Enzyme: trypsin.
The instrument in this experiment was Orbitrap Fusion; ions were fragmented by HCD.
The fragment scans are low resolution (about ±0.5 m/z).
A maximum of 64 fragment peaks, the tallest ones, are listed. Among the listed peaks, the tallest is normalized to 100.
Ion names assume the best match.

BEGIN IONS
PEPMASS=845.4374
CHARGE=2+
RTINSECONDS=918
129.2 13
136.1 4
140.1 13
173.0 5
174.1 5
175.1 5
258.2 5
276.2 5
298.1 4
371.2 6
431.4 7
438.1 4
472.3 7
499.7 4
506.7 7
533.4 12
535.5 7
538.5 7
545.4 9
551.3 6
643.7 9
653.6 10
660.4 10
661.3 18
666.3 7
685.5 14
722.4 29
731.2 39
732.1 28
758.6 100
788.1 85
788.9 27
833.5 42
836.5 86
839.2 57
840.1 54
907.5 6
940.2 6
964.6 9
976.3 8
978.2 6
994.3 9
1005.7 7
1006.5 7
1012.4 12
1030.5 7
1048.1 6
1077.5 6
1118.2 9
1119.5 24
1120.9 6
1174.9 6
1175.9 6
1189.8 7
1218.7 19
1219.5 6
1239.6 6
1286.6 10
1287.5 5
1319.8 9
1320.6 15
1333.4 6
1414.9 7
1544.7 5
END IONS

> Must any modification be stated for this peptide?
No, nothing to report.

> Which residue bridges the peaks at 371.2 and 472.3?
A gap of 101.1 fits threonine (T), residue mass 101.0.

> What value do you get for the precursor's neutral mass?
The value is 1688.860 Da, the product of (m/z − 1.00728) and 2.

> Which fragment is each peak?
276.2 is y2+; 533.4 is y4+; 661.3 is y5+; 1005.7 is y8+; 1119.5 is y9+; 1218.7 is y10+; 1319.8 is y11+; 660.4 is y11++; 758.6 is y13++; 175.1 is b2+; 371.2 is b4+; 472.3 is b5+; 685.5 is b7+; 1286.6 is b12+; 1414.9 is b13+; 129.2 is y1-H2O+; 258.2 is y2-H2O+; 551.3 is y9-H2O++; 1012.4 is b10-NH3+; 836.5 is parent-H2O++; 1219.5 is y10+ iso1; 1287.5 is b12+ iso1

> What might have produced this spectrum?
1. SSPVTVNQTDKEKEK (0.99)

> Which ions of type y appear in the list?
y2, y4, y5, y8, y9, y10, y11 and y13.

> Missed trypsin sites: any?
2: after K11 and K13.